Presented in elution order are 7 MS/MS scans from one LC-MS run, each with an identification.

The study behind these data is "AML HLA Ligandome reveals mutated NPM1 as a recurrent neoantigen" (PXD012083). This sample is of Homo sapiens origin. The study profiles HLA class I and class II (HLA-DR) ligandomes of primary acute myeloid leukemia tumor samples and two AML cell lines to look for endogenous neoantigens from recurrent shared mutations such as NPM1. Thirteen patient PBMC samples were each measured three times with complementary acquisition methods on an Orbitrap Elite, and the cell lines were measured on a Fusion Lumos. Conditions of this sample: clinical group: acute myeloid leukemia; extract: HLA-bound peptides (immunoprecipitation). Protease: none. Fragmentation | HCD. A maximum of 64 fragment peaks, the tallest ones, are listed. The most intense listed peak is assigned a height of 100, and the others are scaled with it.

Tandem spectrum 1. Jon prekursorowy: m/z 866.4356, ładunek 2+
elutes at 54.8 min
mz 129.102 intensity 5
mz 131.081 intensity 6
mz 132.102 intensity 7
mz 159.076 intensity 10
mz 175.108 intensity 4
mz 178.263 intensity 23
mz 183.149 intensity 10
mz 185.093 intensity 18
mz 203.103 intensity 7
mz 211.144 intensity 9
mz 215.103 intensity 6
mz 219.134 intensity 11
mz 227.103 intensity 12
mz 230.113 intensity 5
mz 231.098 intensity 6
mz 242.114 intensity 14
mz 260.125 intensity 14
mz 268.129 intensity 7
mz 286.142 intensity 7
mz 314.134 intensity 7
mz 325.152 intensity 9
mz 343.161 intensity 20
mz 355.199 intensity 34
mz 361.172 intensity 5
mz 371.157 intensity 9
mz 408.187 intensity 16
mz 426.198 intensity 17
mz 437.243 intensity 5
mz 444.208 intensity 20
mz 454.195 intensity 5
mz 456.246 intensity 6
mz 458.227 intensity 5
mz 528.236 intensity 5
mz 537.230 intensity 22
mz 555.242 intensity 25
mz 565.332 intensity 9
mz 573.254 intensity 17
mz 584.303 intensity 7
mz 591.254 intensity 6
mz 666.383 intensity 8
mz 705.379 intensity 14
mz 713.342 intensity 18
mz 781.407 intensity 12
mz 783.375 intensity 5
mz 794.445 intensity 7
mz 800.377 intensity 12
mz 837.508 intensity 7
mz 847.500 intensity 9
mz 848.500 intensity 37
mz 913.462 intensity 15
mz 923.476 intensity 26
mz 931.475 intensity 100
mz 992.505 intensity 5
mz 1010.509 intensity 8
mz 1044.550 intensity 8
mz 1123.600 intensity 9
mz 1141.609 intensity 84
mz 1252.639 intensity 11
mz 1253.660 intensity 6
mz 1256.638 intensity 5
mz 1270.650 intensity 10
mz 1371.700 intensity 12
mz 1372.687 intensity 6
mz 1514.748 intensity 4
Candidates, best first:
#1 SATTTEPLPEKTQESL - 0.99
Modified residues: none; Monoisotopic mass: 1730.8574 Da; Error: -0.4 ppm; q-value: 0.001
Peaks accounted for:
131.081	a2
132.102	y1
159.076	b2
175.108	int(TT-CO)
183.149	int(PL-CO)
185.093	int(TT-H2O)
203.103	int(TT)
211.144	int(PL)
219.134	y2
227.103	int(EP)
230.113	int(TQ)
231.098	int(TE)
242.114	b3-H2O
260.125	b3
343.161	b4-H2O
355.199	int(PEK)
361.172	b4
437.243	int(EPLP)
444.208	b5-H2O
456.246	int(PEKT)
458.227	y4-H2O
565.332	int(PLPEK)
573.254	b6-H2O
584.303	int(PEKTQ)
666.383	int(PLPEKT)
705.379	y6
713.342	int(PEKTQE)
913.462	y8-H2O
931.475	y8
1044.550	y9
1123.600	y10-H2O
1141.609	y10
1252.639	y11-H2O
1256.638	b12
1270.650	y11
1371.700	y12

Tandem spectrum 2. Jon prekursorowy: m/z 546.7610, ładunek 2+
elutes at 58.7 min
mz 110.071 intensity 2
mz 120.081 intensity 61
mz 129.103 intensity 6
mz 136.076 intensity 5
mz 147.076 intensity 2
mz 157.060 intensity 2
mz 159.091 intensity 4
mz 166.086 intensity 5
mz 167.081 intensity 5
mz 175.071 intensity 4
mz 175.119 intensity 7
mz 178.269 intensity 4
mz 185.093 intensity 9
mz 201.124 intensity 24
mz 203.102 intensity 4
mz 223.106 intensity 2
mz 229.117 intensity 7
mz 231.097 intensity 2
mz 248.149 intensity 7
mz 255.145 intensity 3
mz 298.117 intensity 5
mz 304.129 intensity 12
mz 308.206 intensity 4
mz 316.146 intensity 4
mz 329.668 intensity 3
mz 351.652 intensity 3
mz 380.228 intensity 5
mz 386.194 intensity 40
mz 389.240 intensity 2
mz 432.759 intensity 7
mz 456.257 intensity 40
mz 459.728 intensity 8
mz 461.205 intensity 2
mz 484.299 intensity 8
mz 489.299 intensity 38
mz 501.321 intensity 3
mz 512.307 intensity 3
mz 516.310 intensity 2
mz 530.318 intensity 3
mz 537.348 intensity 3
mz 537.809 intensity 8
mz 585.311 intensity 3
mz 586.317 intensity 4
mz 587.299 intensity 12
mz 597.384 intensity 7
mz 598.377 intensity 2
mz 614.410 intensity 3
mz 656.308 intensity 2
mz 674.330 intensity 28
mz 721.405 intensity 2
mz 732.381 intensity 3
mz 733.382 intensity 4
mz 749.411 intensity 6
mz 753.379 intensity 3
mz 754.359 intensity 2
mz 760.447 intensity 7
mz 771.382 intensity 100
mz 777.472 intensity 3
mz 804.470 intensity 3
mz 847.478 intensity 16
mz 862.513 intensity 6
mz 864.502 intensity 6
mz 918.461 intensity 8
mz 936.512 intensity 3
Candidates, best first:
#1 SSFPSMPSPR - 0.99
Modified residues: none; Monoisotopic mass: 1091.5070 Da; Error: +0.4 ppm; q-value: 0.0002
Peaks accounted for:
120.081	immonium F
147.076	a2
157.060	b2-H2O
167.081	int(PS-H2O)
175.071	b2
175.119	y1
185.093	int(PS)
255.145	y2-NH3
304.129	b3-H2O
386.194	y7++
456.257	y4
459.728	y8++
587.299	y5
674.330	y6
753.379	y7-H2O
754.359	y7-NH3
771.382	y7

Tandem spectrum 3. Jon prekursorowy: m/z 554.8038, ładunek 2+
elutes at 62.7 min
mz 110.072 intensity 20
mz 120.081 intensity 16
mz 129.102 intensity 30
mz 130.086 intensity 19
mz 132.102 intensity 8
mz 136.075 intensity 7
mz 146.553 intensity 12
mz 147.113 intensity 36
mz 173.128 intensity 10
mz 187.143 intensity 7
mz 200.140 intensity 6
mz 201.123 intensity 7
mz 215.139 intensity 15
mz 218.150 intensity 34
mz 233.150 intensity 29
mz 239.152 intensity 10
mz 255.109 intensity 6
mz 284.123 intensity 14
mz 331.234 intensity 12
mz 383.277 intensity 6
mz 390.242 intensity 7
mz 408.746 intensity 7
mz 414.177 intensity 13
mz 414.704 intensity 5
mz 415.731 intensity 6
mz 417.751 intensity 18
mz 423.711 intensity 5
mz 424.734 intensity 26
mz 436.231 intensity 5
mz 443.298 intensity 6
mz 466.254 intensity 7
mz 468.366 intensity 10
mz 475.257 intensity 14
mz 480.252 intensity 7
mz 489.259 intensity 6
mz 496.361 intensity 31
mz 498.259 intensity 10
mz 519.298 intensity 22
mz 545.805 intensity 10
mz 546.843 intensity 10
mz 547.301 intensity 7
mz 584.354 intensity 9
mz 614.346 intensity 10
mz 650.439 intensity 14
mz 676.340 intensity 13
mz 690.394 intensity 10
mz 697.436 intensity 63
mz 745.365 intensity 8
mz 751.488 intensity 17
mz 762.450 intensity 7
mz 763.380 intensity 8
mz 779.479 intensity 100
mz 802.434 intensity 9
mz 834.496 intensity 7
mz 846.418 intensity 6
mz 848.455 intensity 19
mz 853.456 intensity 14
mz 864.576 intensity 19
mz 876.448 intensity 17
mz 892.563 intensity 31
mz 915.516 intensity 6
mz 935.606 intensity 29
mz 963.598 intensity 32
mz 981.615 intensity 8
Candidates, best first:
#1 DRFKESLTL - 0.99
Modified residues: none; Monoisotopic mass: 1107.5924 Da; Error: +0.6 ppm; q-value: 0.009
Peaks accounted for:
120.081	immonium F
132.102	y1
215.139	y2-H2O
233.150	y2
255.109	b2-NH3
480.252	b8-H2O++
489.259	b8++
545.805	parent-H2O++
547.301	b4
676.340	b5
690.394	y6
745.365	b6-H2O
763.380	b6
876.448	b7

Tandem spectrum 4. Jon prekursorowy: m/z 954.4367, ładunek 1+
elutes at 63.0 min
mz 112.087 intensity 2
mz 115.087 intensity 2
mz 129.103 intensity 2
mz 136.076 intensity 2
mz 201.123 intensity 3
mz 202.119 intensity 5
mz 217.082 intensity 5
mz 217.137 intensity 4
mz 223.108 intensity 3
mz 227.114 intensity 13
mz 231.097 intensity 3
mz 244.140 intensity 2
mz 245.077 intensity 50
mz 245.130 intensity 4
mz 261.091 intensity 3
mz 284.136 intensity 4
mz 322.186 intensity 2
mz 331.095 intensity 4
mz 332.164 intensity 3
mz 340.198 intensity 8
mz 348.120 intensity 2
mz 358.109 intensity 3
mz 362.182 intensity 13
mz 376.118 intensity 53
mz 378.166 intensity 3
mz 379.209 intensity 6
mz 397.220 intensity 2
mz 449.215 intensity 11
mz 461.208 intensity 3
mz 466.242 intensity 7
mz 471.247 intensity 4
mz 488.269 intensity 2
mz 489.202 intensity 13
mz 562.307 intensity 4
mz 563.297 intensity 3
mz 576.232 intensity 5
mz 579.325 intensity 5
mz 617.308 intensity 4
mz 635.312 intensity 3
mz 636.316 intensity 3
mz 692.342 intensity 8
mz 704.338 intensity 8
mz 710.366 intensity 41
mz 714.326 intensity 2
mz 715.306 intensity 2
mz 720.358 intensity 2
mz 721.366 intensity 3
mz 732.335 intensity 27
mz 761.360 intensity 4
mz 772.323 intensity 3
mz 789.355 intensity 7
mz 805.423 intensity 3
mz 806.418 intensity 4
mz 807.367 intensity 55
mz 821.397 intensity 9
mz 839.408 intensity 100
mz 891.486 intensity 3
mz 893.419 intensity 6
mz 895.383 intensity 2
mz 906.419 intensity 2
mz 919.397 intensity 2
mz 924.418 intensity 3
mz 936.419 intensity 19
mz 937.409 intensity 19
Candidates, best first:
#1 DEMLSRGF - 0.99
Modified residues: none; Monoisotopic mass: 953.4277 Da; Error: +1.8 ppm; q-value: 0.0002
Peaks accounted for:
112.087	immonium R-NH3
201.123	int(LS)
217.082	a2
217.137	int(ML-CO)
223.108	y2
244.140	int(SR)
245.077	b2
245.130	int(ML)
261.091	int(EM)
332.164	int(MLS)
348.120	a3
376.118	b3
379.209	y3
449.215	y4-NH3
461.208	a4
466.242	y4
488.269	int(MLSR)
489.202	b4
576.232	b5
579.325	y5
704.338	a6
710.366	y6
714.326	b6-H2O
715.306	b6-NH3
732.335	b6
761.360	a7
772.323	b7-NH3
789.355	b7
821.397	y7-H2O
839.408	y7
936.419	parent-H2O
937.409	parent-NH3

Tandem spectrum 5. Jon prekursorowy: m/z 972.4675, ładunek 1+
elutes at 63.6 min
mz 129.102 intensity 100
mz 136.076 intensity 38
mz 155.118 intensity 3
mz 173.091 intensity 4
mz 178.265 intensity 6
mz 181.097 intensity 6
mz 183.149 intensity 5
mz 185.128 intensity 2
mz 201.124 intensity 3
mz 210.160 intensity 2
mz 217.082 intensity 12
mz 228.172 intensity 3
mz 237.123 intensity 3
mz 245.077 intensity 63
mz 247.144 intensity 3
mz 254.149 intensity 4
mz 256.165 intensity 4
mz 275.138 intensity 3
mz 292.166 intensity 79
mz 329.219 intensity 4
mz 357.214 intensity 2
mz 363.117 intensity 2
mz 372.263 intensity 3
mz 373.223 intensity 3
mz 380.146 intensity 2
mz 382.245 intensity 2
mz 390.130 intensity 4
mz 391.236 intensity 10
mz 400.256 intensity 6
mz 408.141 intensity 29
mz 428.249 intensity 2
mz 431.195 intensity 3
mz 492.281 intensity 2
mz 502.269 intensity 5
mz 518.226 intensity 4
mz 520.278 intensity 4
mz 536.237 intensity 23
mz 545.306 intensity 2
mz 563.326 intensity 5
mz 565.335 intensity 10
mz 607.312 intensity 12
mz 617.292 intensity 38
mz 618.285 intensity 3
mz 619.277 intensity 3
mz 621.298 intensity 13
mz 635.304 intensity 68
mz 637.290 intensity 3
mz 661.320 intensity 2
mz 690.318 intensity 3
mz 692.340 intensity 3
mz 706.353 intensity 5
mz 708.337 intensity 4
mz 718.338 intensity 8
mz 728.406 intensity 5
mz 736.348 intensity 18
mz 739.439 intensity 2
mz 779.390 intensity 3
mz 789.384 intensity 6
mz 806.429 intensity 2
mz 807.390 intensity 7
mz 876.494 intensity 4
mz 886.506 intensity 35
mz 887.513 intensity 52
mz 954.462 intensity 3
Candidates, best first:
#1 DEYKVTAF - 0.99
Modified residues: none; Monoisotopic mass: 971.4600 Da; Error: +0.2 ppm; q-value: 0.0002
Peaks accounted for:
136.076	immonium Y
173.091	int(TA)
201.124	int(VT)
217.082	a2
228.172	int(KV)
237.123	y2
245.077	b2
292.166	int(YK)
329.219	int(KVT)
380.146	a3
391.236	int(YKV)
400.256	int(KVTA)
408.141	b3
492.281	int(YKVT)
518.226	b4-H2O
520.278	int(EYKV)
536.237	b4
565.335	y5
607.312	a5
617.292	b5-H2O
635.304	b5
718.338	b6-H2O
736.348	b6
779.390	a7
789.384	b7-H2O
807.390	b7
954.462	parent-H2O

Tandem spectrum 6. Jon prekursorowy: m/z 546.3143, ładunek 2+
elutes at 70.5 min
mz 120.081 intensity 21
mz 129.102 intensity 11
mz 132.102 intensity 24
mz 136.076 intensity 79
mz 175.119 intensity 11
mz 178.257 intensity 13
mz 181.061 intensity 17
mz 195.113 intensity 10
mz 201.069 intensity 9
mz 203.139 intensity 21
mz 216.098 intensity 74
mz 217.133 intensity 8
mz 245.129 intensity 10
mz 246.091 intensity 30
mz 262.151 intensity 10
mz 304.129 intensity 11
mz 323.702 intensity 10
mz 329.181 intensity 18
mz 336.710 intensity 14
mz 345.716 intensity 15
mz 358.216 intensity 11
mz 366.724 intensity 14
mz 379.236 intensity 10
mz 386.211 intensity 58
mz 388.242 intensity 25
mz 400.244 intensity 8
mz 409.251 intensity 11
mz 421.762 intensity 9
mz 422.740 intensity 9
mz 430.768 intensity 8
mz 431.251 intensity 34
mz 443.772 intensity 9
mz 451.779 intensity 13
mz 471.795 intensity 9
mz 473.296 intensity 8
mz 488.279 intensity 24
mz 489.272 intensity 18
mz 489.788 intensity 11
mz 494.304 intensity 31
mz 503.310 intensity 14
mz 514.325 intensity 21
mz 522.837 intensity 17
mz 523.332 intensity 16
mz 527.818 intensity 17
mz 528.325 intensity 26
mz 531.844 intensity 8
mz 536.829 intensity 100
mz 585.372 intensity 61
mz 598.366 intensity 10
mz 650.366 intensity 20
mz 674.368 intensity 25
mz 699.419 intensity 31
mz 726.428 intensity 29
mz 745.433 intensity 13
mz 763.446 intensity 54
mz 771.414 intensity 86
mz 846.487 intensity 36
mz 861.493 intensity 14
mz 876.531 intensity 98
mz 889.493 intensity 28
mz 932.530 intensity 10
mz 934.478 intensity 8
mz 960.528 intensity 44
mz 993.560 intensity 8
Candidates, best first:
#1 SQLLRQYAL - 0.99
Modified residues: none; Monoisotopic mass: 1090.6135 Da; Error: +0.5 ppm; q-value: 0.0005
Peaks accounted for:
132.102	y1
136.076	immonium Y
203.139	y2
216.098	b2
329.181	b3
598.366	b5
650.366	y5
726.428	b6
763.446	y6
861.493	a7
876.531	y7
889.493	b7
932.530	a8
960.528	b8

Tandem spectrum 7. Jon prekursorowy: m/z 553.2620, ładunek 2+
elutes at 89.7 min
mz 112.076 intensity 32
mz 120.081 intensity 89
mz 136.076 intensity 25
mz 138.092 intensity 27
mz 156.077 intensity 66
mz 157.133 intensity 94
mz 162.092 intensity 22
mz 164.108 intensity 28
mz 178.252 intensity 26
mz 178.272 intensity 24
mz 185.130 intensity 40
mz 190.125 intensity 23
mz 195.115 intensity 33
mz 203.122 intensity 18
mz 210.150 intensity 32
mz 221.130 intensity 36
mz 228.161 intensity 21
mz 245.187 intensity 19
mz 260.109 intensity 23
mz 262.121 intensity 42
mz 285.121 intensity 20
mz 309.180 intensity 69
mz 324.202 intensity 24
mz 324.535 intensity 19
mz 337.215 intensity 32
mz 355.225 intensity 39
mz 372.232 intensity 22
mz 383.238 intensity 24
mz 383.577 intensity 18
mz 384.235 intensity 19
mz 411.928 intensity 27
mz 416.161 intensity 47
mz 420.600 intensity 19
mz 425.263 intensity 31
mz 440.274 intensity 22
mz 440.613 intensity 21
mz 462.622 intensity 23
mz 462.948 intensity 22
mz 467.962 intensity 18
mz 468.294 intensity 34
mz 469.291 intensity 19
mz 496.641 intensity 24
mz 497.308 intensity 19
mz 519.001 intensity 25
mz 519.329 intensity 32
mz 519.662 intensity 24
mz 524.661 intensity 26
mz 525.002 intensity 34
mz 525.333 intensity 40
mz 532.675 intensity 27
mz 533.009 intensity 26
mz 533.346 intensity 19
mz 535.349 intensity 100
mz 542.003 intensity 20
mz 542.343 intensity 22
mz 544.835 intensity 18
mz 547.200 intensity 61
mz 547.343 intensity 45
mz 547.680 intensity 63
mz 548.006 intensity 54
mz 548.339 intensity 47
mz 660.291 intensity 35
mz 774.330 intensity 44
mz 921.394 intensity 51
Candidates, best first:
#1 ALFNIMMEH - 0.99
Modified residues: none; Monoisotopic mass: 1104.5096 Da; Error: -0.2 ppm; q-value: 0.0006
Peaks accounted for:
120.081	immonium F
156.077	y1
157.133	a2
185.130	b2
285.121	y2
416.161	y3
547.200	y4
660.291	y5
774.330	y6
921.394	y7